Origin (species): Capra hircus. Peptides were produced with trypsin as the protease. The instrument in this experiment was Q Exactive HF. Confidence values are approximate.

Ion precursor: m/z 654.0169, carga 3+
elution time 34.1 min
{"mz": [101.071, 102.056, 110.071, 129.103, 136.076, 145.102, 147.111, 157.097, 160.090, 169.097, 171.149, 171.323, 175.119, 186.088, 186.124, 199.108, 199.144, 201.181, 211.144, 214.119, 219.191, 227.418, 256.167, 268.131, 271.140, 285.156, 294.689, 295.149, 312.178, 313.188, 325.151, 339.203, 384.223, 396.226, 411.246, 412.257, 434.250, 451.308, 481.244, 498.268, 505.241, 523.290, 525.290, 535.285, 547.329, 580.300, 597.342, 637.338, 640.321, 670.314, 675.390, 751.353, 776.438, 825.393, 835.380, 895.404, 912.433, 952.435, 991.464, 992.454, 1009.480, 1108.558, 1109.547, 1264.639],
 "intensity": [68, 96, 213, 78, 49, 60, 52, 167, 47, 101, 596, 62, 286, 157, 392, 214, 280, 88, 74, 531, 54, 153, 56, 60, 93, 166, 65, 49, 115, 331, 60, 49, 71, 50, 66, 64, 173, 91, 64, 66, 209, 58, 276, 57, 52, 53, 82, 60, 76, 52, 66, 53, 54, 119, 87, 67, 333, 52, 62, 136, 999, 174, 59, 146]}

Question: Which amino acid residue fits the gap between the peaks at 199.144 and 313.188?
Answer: Peak-to-peak difference 114.044; matches asparagine (N), residue mass 114.043.

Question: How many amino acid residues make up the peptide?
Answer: Length: 19 residues.

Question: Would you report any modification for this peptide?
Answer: No modification to report.

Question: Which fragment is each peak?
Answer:
101.071 immonium Q
110.071 immonium H
129.103 int(VG-CO)
157.097 int(VG)
171.149 a2
175.119 y1
186.088 int(AN)
186.124 int(VN-CO)
199.144 b2
214.119 int(VN)
256.167 int(VGV)
271.140 int(NVG)
285.156 int(NVA)
295.149 y2-NH3
312.178 y2
313.188 b3
384.223 int(VNVA)
411.246 y3
412.257 b4
505.241 y9^2
525.290 y4
580.300 b6-NH3
597.342 b6
640.321 y5
751.353 y6-NH3
825.393 y7
895.404 y8-NH3
912.433 y8
991.464 y9-H2O
992.454 y9-NH3
1009.480 y9
1108.558 y10
1264.639 y12

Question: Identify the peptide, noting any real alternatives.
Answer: VVNVANVGVVPSGQDNVHR
Match probability: 0.99

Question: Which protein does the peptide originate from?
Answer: AP-3 complex subunit beta (AP3B1, A0A452F703), residues 1016 to 1034.

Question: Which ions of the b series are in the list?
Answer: b2, b3, b4 and b6.